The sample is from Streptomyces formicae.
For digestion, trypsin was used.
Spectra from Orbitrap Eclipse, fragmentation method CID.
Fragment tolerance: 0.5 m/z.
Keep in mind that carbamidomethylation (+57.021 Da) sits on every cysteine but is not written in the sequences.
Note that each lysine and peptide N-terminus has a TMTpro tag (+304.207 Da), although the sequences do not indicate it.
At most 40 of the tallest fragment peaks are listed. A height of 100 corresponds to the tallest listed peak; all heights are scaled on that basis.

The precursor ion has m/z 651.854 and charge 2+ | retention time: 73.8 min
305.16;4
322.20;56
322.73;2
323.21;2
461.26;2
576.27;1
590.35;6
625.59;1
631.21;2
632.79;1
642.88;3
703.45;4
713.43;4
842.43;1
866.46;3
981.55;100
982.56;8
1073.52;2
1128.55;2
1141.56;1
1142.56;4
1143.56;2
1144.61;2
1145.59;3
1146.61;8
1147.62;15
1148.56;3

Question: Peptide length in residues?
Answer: Number of residues: 8.

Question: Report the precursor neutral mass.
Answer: It is 1301.693 Da, since (m/z − 1.00728) × 2 gives that value.

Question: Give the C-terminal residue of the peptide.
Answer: R, that is, arginine.

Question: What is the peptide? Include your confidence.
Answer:
* GVELYDFR [confident]

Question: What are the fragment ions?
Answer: 322.20 y2; 713.43 y5; 590.35 b3; 703.45 b4; 866.46 b5; 981.55 b6; 1128.55 b7; 305.16 y2-NH3; 642.88 prec-H2O++; 982.56 b6 isotope

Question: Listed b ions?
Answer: b3, b4, b5, b6 and b7.

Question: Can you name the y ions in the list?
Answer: y2 and y5.

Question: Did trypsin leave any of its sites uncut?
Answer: No missed cleavages.

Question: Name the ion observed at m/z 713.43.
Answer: The peak at m/z 713.43 is the ion y5, which here means the last 5 residues (LYDFR), charge 1+.